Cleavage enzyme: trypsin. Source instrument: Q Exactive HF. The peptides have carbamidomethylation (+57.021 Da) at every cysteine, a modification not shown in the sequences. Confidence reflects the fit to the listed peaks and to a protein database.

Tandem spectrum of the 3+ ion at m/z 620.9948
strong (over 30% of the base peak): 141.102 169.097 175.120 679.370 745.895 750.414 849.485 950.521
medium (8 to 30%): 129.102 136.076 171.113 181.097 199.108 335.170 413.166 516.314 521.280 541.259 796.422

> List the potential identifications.
APTTPAEDKTVAYIIDR, 99%

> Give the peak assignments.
{"immonium Y": 136.076, "a2+": 141.102, "b2+": 169.097, "int(VA)": 171.113, "y1+": 175.120, "int(PT-H2O)": 181.097, "int(PT)": 199.108, "int(PAED)": 413.166, "y4+": 516.314, "b6-H2O+": 521.280, "int(PAEDK)": 541.259, "y5+": 679.370, "y13++": 745.895, "y6+": 750.414, "y14++": 796.422, "y7+": 849.485, "y8+": 950.521}

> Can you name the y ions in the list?
y1, y4, y5, y6, y7, y8, y13 and y14.

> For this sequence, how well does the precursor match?
The theoretical m/z is 620.9949, which gives an error of -0.2 ppm.

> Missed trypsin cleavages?
missed=1; after K9.

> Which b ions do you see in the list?
b2.